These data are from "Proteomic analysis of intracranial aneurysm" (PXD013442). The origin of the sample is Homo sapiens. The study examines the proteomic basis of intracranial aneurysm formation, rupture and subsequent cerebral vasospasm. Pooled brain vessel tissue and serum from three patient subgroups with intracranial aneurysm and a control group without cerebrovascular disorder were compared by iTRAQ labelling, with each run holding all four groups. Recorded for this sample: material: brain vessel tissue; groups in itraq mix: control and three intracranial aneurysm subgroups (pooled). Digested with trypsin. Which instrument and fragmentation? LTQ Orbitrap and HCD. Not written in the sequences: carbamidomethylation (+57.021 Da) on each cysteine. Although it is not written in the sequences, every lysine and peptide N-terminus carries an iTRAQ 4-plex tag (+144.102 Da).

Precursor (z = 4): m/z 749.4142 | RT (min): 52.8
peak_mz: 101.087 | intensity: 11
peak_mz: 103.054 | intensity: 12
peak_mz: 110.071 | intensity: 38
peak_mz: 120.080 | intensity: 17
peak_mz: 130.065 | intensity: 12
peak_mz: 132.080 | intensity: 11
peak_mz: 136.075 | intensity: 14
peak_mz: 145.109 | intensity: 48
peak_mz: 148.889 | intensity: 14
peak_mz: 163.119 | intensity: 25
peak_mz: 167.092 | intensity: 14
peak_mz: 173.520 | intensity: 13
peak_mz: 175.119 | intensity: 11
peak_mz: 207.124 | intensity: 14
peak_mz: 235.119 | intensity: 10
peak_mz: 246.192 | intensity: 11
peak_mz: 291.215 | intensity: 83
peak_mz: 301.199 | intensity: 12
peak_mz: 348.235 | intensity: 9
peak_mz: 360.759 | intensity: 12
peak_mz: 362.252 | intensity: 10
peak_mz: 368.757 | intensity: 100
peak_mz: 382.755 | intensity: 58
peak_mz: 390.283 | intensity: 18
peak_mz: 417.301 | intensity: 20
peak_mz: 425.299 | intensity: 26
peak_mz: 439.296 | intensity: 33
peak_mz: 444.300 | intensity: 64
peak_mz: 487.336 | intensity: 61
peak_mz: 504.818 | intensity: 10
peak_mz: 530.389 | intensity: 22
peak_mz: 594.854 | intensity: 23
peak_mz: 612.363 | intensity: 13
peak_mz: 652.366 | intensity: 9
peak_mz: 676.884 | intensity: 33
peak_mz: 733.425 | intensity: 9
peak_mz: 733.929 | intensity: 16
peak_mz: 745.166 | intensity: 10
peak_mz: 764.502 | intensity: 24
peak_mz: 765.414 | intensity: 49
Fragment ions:
291.215,y1
390.283,y2
487.336,y3
444.300,y5++
594.854,y7++
652.366,y8++
765.414,y10++
530.389,b2
764.502,b4
382.755,b4++
439.296,b5++
504.818,b6++
612.363,b8++
676.884,b9++
733.425,b10++
745.166,precursor-NH3++++
207.124,internal PH-CO
235.119,internal PH
110.071,H immonium
145.109,whole tag
733.929,b10++ 13C
Suggested sequence: IKPHLMSQELPEDWDKQPVK
Posterior probability: 0.99
Modified residues: only the fixed ones
Formula: C125[13C]12H220N32[15N]4O36S
Monoisotopic mass: 2993.6496 Da
Mass error: -7.3 ppm
Bonds covered: 13 of 19
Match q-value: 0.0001
Organism: Homo sapiens
Precursor neutral mass: 2993.628 Da